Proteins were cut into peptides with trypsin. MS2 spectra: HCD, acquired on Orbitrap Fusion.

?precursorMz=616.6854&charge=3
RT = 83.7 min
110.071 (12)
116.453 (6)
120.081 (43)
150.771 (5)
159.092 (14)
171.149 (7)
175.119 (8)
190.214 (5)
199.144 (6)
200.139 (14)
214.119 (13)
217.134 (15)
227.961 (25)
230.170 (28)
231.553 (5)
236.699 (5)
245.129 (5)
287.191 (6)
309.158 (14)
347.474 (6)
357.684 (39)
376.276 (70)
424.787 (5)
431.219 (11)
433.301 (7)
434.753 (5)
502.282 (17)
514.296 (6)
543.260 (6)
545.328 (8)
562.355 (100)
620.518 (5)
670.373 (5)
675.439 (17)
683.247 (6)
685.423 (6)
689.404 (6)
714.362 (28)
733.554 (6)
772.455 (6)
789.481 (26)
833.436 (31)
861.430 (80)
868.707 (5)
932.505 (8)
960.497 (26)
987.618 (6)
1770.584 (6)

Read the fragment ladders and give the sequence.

The precursor at m/z 616.6854, charge 3+, has a neutral mass of 1847.034 Da.

Here is the y series, read from the C-terminus and starting from water plus a proton (19.018):
y1 376.276: +357.258 = K(+229.16)
y2 562.355: +186.079 = W
y3 675.439: +113.084 = L/I
y4 789.481: +114.042 = N
y6 987.618: +198.137 = possibly V + V
Gap between the last y ion and the whole peptide (MH+): 860.42 = a stretch that the mass alone does not identify

Here is the b series, read from the N-terminus and starting from a proton (1.007):
b1 287.191: +286.184 = G with the terminal +229.16
b3 502.282: +215.091 = possibly N + T, or Q + S
b5 714.362: +212.080 = possibly D + P
b6 861.430: +147.068 = F
b7 960.497: +99.067 = V

Given the precursor mass, the b ion at 960.497 and the y ion at 789.481 break bonds that are 99.07 apart: V

The steps fix (tmt)-G<215.091><212.080>FVVNLWK(tmt), where a mass stands for residues that they leave open. I and L are not distinguished.

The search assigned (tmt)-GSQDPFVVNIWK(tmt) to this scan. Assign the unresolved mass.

215.091 Da is SQ, whose residues add up to 215.091.
212.080 Da is DP, whose residues add up to 212.080.
Peptide mass: 1847.035 Da (calculated).

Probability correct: 99%
Annotated peaks: 120.081 [Imm-F], 159.092 [Imm-W], 171.149 [internal VV-28], 199.144 [internal VV], 214.119 [internal VN], 217.134 [internal PF-28], 230.170 [whole tag], 245.129 [internal PF], 287.191 [b1], 376.276 [y1], 502.282 [b3], 545.328 [y2-17], 562.355 [y2], 675.439 [y3], 714.362 [b5], 772.455 [y4-17], 789.481 [y4], 833.436 [a6], 861.430 [b6], 932.505 [a7], 960.497 [b7], 987.618 [y6]